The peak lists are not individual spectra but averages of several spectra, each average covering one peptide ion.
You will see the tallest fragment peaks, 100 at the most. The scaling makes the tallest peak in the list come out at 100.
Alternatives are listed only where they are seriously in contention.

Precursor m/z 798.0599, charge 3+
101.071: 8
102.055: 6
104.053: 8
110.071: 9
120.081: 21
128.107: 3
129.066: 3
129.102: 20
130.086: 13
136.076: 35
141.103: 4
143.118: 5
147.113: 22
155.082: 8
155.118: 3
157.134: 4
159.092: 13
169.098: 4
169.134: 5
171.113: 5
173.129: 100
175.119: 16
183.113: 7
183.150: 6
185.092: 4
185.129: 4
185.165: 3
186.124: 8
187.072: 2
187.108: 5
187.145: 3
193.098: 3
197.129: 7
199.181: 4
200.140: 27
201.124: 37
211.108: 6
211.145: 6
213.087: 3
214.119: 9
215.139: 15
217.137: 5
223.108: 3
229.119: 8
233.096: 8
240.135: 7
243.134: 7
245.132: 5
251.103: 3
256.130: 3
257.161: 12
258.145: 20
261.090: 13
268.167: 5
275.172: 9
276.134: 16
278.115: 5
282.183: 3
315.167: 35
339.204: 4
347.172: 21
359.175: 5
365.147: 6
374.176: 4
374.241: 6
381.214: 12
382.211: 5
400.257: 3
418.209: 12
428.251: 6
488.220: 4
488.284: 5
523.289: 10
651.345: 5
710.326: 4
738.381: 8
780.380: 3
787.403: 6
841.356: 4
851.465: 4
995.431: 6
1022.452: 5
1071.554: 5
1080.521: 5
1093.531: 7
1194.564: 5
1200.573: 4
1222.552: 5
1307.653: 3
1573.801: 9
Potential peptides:
#1 SINLMEMPGLNVGYLSYNVQK, carrying a sodium ion in place of a proton (+21.982 Da) at an undetermined site 99%
Organism: Escherichia coli
Peak labels: y1 at 147.113, y2 at 275.172, y3 at 374.241, y4 at 488.284, y5 at 651.345, y6 at 738.381, y7 at 851.465, y9 at 1071.554, b2 at 201.124, b3 at 315.167, b4 at 428.251, b7 at 841.356, b9 at 995.431, b11 at 1222.552, y1-18 at 129.102, y1-17 at 130.086, y2-18 at 257.161, y2-17 at 258.145, b2-18 at 183.113, a2 at 173.129, a4 at 400.257, a11 at 1194.564, int GL-28 at 143.118, int PG at 155.082, int GL at 171.113, int NV-28 at 186.124, int NV at 214.119, int LM-28 at 217.137, int SY-28 at 223.108, int SY-18 at 233.096, int LM at 245.132, int SY at 251.103, int PGL at 268.167, int YN at 278.115, int NLM at 359.175, int SYN at 365.147, int PGLN at 382.211, imm Q at 101.071, imm M at 104.053, imm Y at 136.076

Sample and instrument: Material from Escherichia coli was analysed. Spectra were acquired by HCD fragmentation.